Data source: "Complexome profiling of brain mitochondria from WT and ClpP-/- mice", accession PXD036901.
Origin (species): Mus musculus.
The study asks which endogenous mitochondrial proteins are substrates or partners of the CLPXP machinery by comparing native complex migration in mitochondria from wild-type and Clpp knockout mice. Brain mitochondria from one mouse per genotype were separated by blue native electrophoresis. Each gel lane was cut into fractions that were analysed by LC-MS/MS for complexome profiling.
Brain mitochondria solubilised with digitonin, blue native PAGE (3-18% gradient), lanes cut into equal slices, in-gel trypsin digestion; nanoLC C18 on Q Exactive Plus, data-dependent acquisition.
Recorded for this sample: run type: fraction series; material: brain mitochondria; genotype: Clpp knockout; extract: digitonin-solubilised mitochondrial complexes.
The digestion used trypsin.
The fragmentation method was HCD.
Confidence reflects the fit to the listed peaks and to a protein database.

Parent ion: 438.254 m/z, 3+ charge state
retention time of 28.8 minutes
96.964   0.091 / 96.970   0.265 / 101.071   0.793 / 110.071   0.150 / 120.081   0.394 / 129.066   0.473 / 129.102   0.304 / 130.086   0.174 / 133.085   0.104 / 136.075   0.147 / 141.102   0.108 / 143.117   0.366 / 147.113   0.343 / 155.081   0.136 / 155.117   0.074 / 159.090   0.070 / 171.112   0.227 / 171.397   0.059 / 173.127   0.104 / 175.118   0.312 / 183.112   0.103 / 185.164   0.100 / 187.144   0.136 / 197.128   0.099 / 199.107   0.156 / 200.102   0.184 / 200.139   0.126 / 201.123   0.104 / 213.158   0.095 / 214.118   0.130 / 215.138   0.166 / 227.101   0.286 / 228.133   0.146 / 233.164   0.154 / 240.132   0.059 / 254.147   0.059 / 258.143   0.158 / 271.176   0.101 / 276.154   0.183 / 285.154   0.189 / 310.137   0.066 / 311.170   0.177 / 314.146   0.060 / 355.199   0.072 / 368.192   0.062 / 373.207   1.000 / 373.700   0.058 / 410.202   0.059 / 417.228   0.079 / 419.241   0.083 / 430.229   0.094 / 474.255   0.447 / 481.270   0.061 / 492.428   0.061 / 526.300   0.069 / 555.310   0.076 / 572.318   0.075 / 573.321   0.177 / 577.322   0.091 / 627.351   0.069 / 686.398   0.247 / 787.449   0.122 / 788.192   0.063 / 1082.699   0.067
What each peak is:
147.113,y1
276.154,y2
373.207,y3
474.255,y4
573.321,y5
686.398,y6
787.449,y7
129.066,b2
200.102,b3
526.300,b6
627.351,b7
129.102,y1-H2O
130.086,y1-NH3
258.143,y2-H2O
355.199,y3-H2O
555.310,y5-H2O
101.071,a2
143.117,int AV-CO
171.112,int AV
173.127,int VT-CO
183.112,int VT-H2O
185.164,int LV-CO
187.144,int LT-CO
197.128,int LT-H2O
199.107,int TP
200.139,int NL-CO
201.123,int VT
213.158,int LV
214.118,int VN
215.138,int LT
227.101,int PE
228.133,int NL
285.154,int AVN
Rank 1: GAAVNLTLVTPEK [very strong, 99%]
Modified residues: none | Elemental formula: C58H101N15O19 | Calculated mass: 1311.7398 Da | Intensity explained: 68% | Order taken from the database: G1-A2, V4-L6